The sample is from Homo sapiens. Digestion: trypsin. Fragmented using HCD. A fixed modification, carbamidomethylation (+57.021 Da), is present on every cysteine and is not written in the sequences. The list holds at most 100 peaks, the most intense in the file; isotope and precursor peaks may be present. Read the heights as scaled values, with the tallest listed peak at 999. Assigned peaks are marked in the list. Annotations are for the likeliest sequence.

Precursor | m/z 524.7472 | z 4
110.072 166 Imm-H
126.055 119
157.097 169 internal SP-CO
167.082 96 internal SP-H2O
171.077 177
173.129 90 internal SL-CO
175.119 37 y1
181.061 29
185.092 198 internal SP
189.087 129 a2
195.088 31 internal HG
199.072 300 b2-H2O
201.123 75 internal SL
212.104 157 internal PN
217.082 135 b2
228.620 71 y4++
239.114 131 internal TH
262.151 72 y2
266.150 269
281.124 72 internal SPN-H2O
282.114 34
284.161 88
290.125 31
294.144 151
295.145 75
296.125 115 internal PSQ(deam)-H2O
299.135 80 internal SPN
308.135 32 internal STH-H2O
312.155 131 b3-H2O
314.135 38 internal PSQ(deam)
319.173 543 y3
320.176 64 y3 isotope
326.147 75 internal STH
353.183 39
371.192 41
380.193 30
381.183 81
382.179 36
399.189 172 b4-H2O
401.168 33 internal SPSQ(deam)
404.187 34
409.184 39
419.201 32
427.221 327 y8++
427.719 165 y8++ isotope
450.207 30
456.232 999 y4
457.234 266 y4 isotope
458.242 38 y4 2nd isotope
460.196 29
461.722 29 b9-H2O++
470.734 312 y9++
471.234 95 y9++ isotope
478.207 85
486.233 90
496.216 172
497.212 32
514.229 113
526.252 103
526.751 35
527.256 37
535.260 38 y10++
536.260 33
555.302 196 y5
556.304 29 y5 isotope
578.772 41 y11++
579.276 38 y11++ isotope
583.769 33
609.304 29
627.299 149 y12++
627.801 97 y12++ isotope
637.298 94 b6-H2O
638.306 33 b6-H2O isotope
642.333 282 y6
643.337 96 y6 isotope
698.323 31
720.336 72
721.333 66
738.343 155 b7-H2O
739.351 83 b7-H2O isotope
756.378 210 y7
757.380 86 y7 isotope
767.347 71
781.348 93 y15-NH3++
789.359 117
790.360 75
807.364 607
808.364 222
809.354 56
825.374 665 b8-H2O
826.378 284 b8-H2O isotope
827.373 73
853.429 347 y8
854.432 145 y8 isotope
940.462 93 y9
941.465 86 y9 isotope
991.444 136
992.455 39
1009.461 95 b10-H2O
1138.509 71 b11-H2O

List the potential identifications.
ESLSTHTSPSQ(deam)SPNSVHGSR
Confidence: very high
Next best: -

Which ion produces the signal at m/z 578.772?
The ion at m/z 578.772 is y11++, corresponding to the last 11 residues (SQSPNSVHGSR), charge 2+.